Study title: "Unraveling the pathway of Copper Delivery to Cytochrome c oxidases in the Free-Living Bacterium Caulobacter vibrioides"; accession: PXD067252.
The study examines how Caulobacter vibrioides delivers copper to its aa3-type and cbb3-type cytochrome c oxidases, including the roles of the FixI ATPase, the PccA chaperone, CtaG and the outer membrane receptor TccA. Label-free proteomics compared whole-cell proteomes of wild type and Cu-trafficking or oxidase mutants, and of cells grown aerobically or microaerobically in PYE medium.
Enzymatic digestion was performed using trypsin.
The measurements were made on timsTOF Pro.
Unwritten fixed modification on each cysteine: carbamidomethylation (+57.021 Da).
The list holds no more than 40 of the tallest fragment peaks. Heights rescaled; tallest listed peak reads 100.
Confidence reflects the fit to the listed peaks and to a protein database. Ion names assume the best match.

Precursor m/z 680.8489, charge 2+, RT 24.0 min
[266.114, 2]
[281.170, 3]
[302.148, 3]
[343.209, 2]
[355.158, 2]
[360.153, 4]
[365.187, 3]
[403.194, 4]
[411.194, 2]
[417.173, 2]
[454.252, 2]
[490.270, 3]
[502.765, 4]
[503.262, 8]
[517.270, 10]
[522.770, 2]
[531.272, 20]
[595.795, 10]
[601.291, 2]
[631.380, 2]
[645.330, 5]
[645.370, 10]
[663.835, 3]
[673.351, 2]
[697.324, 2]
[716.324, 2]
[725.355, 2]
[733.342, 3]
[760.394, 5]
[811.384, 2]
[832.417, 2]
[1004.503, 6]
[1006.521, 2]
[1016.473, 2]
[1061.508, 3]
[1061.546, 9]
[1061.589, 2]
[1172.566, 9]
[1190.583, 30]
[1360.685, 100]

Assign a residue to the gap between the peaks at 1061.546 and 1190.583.
That is a gap of 129.037, so it matches glutamate (E) (residue mass 129.043).

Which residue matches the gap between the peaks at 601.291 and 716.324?
The gap equals 115.033 and corresponds to aspartate (D), which has a residue mass of 115.027.

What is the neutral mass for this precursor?
Mass (neutral) 1359.683 Da, computed as (m/z − 1.00728) × 2.

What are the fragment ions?
517.270 -> y5+, 645.370 -> y6+ +K, 760.394 -> y7+ +D, 1004.503 -> y9+ +PF, 502.765 -> y9++, 1061.546 -> y10+ +G, 531.272 -> y10++, 1190.583 -> y11+ +E, 595.795 -> y11++, 645.330 -> y12++ +V, 601.291 -> b6+, 716.324 -> b7+ +D, 1016.473 -> b10+ +KGD, 1172.566 -> y11-H2O+, 1360.685 -> prec+, 360.153 -> PFD internal

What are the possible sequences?
AVEGPFDKGDAVR
How sure: 99%
Alternatives: none close

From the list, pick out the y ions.
y5, y6, y7, y9, y10, y11 and y12.

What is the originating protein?
Glutamate 5-kinase (proB, B8GYI6), residues 312 to 324.